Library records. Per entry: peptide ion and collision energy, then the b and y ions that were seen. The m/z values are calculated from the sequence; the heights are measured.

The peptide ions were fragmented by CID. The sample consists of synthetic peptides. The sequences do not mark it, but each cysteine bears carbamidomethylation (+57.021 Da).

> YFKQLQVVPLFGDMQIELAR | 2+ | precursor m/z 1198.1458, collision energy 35
• 1389.719 — 100 "y12"
• 1488.788 — 31 "y13"
• 1006.572 — 24 "b8"
• 1587.856 — 12 "y14"
• 860.466 — 11 "y7"
• 1032.514 — 10 "y9"
• 907.504 — 8 "b7"
• 1715.915 — 7 "y15"
• 1179.583 — 6 "y10"
• 1828.999 — 5 "y16"
• 1363.777 — 4 "b11"
• 1535.826 — 4 "b13"
• 808.435 — 3 "b6"
• 680.377 — 3 "b5"
• 567.293 — 2 "b4"
• 1292.667 — 2 "y11"
• 1957.057 — 2 "y17"
• 979.032 — 2 "y17++"
• 975.493 — 1 "y8"
• 1216.709 — 1 "b10"
• 488.283 — 1 "y4"
• 744.898 — 1 "y13++"
• 1908.009 — 1 "b16"
• 729.425 — 1 "y6"
• 1103.625 — 1 "b9"
• 439.234 — 1 "b3"
• 1420.799 — 1 "b12"
• 601.367 — 1 "y5"
• 1116.614 — 1 "y19++"
• 1794.925 — 1 "b15"
• 359.240 — 1 "y3"
• 1666.866 — 1 "b14"
• 833.937 — 1 "b14++"
• 1075.571 — 1 "b18++"
• 1019.029 — 1 "b17++"
• 954.508 — 1 "b16++"
• 858.461 — 1 "y15++"
• 768.417 — 1 "b13++"
• 794.432 — 1 "y14++"
• 682.392 — 1 "b11++"
• 695.363 — 1 "y12++"
• 897.966 — 1 "b15++"
• 590.295 — 1 "y10++"

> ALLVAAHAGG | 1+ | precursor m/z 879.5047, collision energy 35
• 747.451 — 100 "b8"
• 676.414 — 44 "b7"
• 804.473 — 23 "b9"
• 341.157 — 9 "y4"
• 539.355 — 8 "b6"
• 483.231 — 7 "y6"
• 412.194 — 5 "y5"
• 582.299 — 4 "y7"
• 695.383 — 4 "y8"
• 468.318 — 3 "b5"
• 397.281 — 1 "b4"
• 298.213 — 1 "b3"
• 808.468 — 1 "y9"

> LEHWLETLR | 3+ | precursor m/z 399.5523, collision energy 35
• 389.251 — 100 "y3"
• 518.293 — 81 "y4"
• 542.283 — 62 "y8++"
• 340.182 — 28 "b5++"
• 477.761 — 23 "y7++"
• 288.203 — 20 "y2"
• 566.272 — 18 "b4"
• 679.356 — 17 "b5"
• 175.119 — 15 "y1"
• 380.193 — 15 "b3"
• 243.134 — 10 "b2"
• 409.232 — 8 "y6++"
• 195.129 — 7 "y3++"
• 283.640 — 6 "b4++"
• 455.227 — 6 "b7++"
• 631.377 — 6 "y5"
• 808.399 — 5 "b6"
• 817.457 — 4 "y6"
• 316.192 — 4 "y5++"
• 404.703 — 3 "b6++"
• 259.650 — 3 "y4++"
• 511.769 — 2 "b8++"
• 144.605 — 1 "y2++"
• 190.600 — 1 "b3++"
• 909.446 — 1 "b7"

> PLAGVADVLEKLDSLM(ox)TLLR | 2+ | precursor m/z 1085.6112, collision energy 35
• 849.486 — 100 "y7"
• 1321.736 — 96 "b13"
• 1206.709 — 79 "b12"
• 1205.692 — 74 "y10"
• 964.513 — 66 "y8"
• 1447.819 — 61 "y12"
• 1334.735 — 59 "y11"
• 965.530 — 55 "b10"
• 624.335 — 46 "b7"
• 1546.887 — 45 "y13"
• 980.543 — 35 "y18++"
• 1077.597 — 28 "y9"
• 945.024 — 28 "y17++"
• 1732.951 — 27 "y15"
• 1668.888 — 23 "b16"
• 723.404 — 22 "b8"
• 1661.914 — 22 "y14"
• 836.488 — 20 "b9"
• 509.308 — 19 "b6"
• 438.271 — 18 "b5"
• 1521.852 — 16 "b15"
• 1093.625 — 12 "b11"
• 502.335 — 12 "y4"
• 866.979 — 11 "y15++"
• 831.461 — 9 "y14++"
• 649.370 — 9 "y5"
• 1996.104 — 9 "b19"
• 1408.768 — 8 "b14"
• 762.454 — 8 "y6"
• 834.948 — 7 "b16++"
• 724.413 — 6 "y12++"
• 1037.085 — 5 "y19++"
• 339.203 — 5 "b4"
• 916.514 — 5 "y16++"
• 773.947 — 4 "y13++"
• 401.287 — 4 "y3"
• 942.013 — 4 "b18++"
• 885.471 — 4 "b17++"
• 1883.019 — 3 "b18"
• 603.350 — 2 "y10++"
• 1769.935 — 2 "b17"
• 1889.041 — 2 "y17"
• 1832.020 — 2 "y16"
• 998.555 — 1 "b19++"
• 1960.078 — 1 "y18"
• 661.372 — 1 "b13++"
• 704.888 — 1 "b14++"
• 761.430 — 1 "b15++"
• 547.316 — 1 "b11++"

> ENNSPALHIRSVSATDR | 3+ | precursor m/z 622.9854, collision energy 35
• 711.894 — 100 "y13++"
• 571.307 — 25 "y10++"
• 812.432 — 22 "y15++"
• 755.410 — 20 "y14++"
• 549.263 — 15 "y5"
• 502.778 — 11 "y9++"
• 446.236 — 7 "y8++"
• 846.919 — 7 "b16++"
• 663.368 — 6 "y12++"
• 542.221 — 4 "b5"
• 659.847 — 4 "b12++"
• 735.363 — 4 "y7"
• 566.797 — 3 "b10++"
• 869.453 — 3 "y16++"
• 703.363 — 3 "b13++"
• 627.849 — 3 "y11++"
• 445.168 — 2 "b4"
• 244.093 — 2 "b2"
• 462.231 — 2 "y4"
• 391.194 — 2 "y3"
• 648.331 — 2 "y6"
• 738.881 — 2 "b14++"
• 789.405 — 1 "b15++"
• 863.401 — 1 "b8"
• 488.746 — 1 "b9++"
• 976.485 — 1 "b9"
• 175.119 — 1 "y1"
• 290.146 — 1 "y2"
• 368.185 — 1 "y7++"
• 358.136 — 1 "b3"
• 432.204 — 1 "b8++"
• 275.135 — 1 "y5++"
• 1004.548 — 1 "y9"
• 196.100 — 1 "y3++"
• 1219.618 — 1 "b11"
• 1141.607 — 1 "y10"
• 1325.728 — 1 "y12"
• 1132.586 — 1 "b10"

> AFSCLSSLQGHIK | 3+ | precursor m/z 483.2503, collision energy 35
• 219.113 — 100 "b2"
• 688.853 — 69 "y12++"
• 571.803 — 67 "y10++"
• 582.336 — 44 "y5"
• 454.277 — 42 "y4"
• 491.788 — 29 "y9++"
• 435.246 — 19 "y8++"
• 348.214 — 13 "y6++"
• 391.730 — 12 "y7++"
• 306.145 — 8 "b3"
• 260.197 — 8 "y2"
• 291.672 — 8 "y5++"
• 869.484 — 7 "y8"
• 695.420 — 6 "y6"
• 782.452 — 5 "y7"
• 651.319 — 4 "b12++"
• 397.256 — 3 "y3"
• 579.260 — 3 "b5"
• 147.113 — 3 "y1"
• 594.777 — 3 "b11++"
• 666.292 — 3 "b6"
• 982.568 — 3 "y9"
• 753.324 — 2 "b7"
• 227.642 — 2 "y4++"
• 199.132 — 1 "y3++"
• 866.408 — 1 "b8"
• 1051.488 — 1 "b10"
• 1142.599 — 1 "y10"
• 1188.547 — 1 "b11"
• 994.466 — 1 "b9"

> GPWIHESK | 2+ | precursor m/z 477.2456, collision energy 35
• 500.246 — 100 "y4"
• 613.330 — 97 "y5"
• 720.346 — 72 "b6"
• 799.410 — 71 "y6"
• 341.161 — 63 "b3"
• 234.145 — 46 "y2"
• 400.208 — 41 "y6++"
• 448.735 — 38 "y7++"
• 363.187 — 32 "y3"
• 591.304 — 29 "b5"
• 807.378 — 19 "b7"
• 454.245 — 18 "b4"
• 155.081 — 10 "b2"
• 147.113 — 3 "y1"
• 404.193 — 1 "b7++"
• 296.156 — 1 "b5++"
• 307.169 — 1 "y5++"
• 896.462 — 1 "y7"

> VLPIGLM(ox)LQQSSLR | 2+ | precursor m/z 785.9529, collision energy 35
• 679.877 — 100 "y12++"
• 1148.609 — 7 "y10"
• 978.504 — 4 "y8"
• 462.267 — 3 "y4"
• 831.468 — 3 "y7"
• 1109.639 — 3 "b10"
• 718.384 — 3 "y6"
• 590.326 — 3 "y5"
• 981.580 — 2 "b9"
• 1358.746 — 2 "y12"
• 853.522 — 2 "b8"
• 740.438 — 2 "b7"
• 1091.588 — 2 "y9"
• 593.402 — 1 "b6"
• 1196.671 — 1 "b11"
• 736.419 — 1 "y13++"
• 375.235 — 1 "y3"
• 1396.787 — 1 "b13"
• 480.318 — 1 "b5"
• 1283.703 — 1 "b12"
• 288.203 — 1 "y2"
• 423.297 — 1 "b4"
• 1261.693 — 1 "y11"
• 310.213 — 1 "b3"
• 574.808 — 1 "y10++"
• 631.350 — 1 "y11++"
• 489.755 — 1 "y8++"
• 546.298 — 1 "y9++"
• 416.238 — 1 "y7++"
• 1471.830 — 1 "y13"
• 213.160 — 1 "b2"

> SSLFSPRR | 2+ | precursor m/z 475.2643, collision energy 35
• 775.410 — 100 "b7"
• 775.457 — 100 "y6"
• 388.208 — 96 "b7++"
• 388.232 — 96 "y6++"
• 175.071 — 77 "b2"
• 175.119 — 77 "y1"
• 515.305 — 66 "y4"
• 428.273 — 63 "y3"
• 662.373 — 62 "y5"
• 331.690 — 51 "y5++"
• 431.748 — 45 "y7++"
• 288.155 — 26 "b3"
• 258.156 — 18 "y4++"
• 435.224 — 16 "b4"
• 522.256 — 7 "b5"
• 619.309 — 1 "b6"
• 862.489 — 1 "y7"

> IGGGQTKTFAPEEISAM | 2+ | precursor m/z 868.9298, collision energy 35
• 961.510 — 100 "b10"
• 776.349 — 86 "y7"
• 715.370 — 27 "b14++"
• 658.828 — 26 "b13++"
• 794.404 — 26 "b16++"
• 847.387 — 24 "y8"
• 758.886 — 22 "b15++"
• 890.473 — 20 "b9"
• 1429.732 — 11 "b14"
• 1316.648 — 10 "b13"
• 642.357 — 8 "b7"
• 812.388 — 6 "y16++"
• 1187.605 — 6 "b12"
• 743.405 — 5 "b8"
• 1095.503 — 4 "y10"
• 994.455 — 3 "y9"
• 421.212 — 3 "y4"
• 1324.645 — 3 "y12"
• 550.254 — 3 "y5"
• 679.297 — 3 "y6"
• 755.366 — 3 "y14++"
• 514.262 — 2 "b6"
• 783.877 — 2 "y15++"
• 726.856 — 2 "y13++"
• 1223.598 — 2 "y11"
• 1058.563 — 2 "b11"
• 308.127 — 2 "y3"
• 594.306 — 2 "b12++"
• 413.214 — 1 "b5"
• 612.302 — 1 "y11++"
• 481.259 — 1 "b10++"
• 372.206 — 1 "b8++"
• 1516.764 — 1 "b15"
• 1452.704 — 1 "y13"
• 285.156 — 1 "b4"

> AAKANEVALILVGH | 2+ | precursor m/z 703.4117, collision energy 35
• 1135.647 — 100 "y11"
• 1193.725 — 94 "b12"
• 981.573 — 79 "b10"
• 632.375 — 74 "y12++"
• 1064.610 — 69 "y10"
• 425.251 — 65 "y4"
• 722.456 — 64 "y7"
• 1250.747 — 58 "b13"
• 1094.657 — 56 "b11"
• 821.524 — 54 "y8"
• 868.489 — 40 "b9"
• 684.367 — 39 "b7"
• 538.335 — 39 "y5"
• 651.419 — 37 "y6"
• 950.567 — 33 "y9"
• 213.098 — 27 "y2"
• 585.299 — 25 "b6"
• 342.214 — 23 "b4"
• 312.167 — 23 "y3"
• 667.893 — 22 "y13++"
• 755.405 — 18 "b8"
• 271.176 — 9 "b3"
• 456.257 — 9 "b5"
• 625.877 — 8 "b13++"
• 568.327 — 6 "y11++"
• 547.832 — 5 "b11++"
• 491.290 — 4 "b10++"
• 1263.742 — 3 "y12"
• 411.266 — 3 "y8++"
• 378.206 — 2 "b8++"
• 597.366 — 1 "b12++"
• 434.748 — 1 "b9++"

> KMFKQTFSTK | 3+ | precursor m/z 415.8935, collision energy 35
• 559.289 — 100 "y9++"
• 493.769 — 19 "y8++"
• 583.309 — 13 "y5"
• 550.284 — 10 "b9++"
• 535.306 — 9 "b4"
• 482.261 — 9 "y4"
• 407.211 — 7 "b3"
• 335.193 — 6 "y3"
• 711.367 — 4 "y6"
• 356.187 — 3 "y6++"
• 420.235 — 2 "y7++"
• 147.113 — 2 "y1"
• 839.462 — 2 "y7"
• 260.143 — 2 "b2"
• 248.160 — 1 "y2"
• 292.158 — 1 "y5++"
• 332.186 — 1 "b5++"
• 382.710 — 1 "b6++"
• 268.157 — 1 "b4++"
• 456.244 — 1 "b7++"
• 986.531 — 1 "y8"
• 168.100 — 1 "y3++"
• 764.412 — 1 "b6"
• 663.365 — 1 "b5"
• 204.109 — 1 "b3++"
• 911.481 — 1 "b7"
• 998.513 — 1 "b8"